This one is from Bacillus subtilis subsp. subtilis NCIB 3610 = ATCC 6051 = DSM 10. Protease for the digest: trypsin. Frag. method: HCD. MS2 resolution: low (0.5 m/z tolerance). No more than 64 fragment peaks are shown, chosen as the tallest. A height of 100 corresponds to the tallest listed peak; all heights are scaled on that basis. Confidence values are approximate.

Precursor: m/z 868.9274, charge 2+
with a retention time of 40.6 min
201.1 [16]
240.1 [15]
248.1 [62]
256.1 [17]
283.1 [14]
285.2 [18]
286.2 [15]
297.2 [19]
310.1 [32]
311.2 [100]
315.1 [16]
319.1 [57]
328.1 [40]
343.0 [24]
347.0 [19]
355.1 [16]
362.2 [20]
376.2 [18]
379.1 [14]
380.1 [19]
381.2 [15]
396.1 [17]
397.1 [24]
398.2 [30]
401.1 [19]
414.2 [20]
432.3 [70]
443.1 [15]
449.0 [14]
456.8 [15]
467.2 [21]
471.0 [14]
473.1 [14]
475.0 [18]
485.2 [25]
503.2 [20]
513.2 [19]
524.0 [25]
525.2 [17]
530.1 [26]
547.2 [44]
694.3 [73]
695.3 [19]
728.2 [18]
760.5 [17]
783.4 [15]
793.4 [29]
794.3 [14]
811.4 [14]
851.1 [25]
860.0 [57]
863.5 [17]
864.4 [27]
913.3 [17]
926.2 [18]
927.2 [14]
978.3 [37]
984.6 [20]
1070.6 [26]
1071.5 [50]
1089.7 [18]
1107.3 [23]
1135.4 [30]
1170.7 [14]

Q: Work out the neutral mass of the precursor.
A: Applying (m/z − 1.00728) × 2 yields 1735.840 Da.

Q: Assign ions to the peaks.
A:
* 248.1 = y2 +TK
* 319.1 = y3 +A
* 432.3 = y4 +L
* 547.2 = y5 +D
* 694.3 = y6 +F
* 793.4 = y7 +V
* 864.4 = y8 +A
* 978.3 = y9 +N
* 328.1 = b3 +QAQ
* 414.2 = y4-H2O
* 310.1 = b3-H2O
* 397.1 = b4-H2O
* 485.2 = b5-NH3
* 926.2 = b10-H2O
* 860.0 = p-H2O 2+
* 695.3 = y6 iso1
* 794.3 = y7 iso1

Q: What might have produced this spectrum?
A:
1) QAQSSGAENAVFDLATK (99%)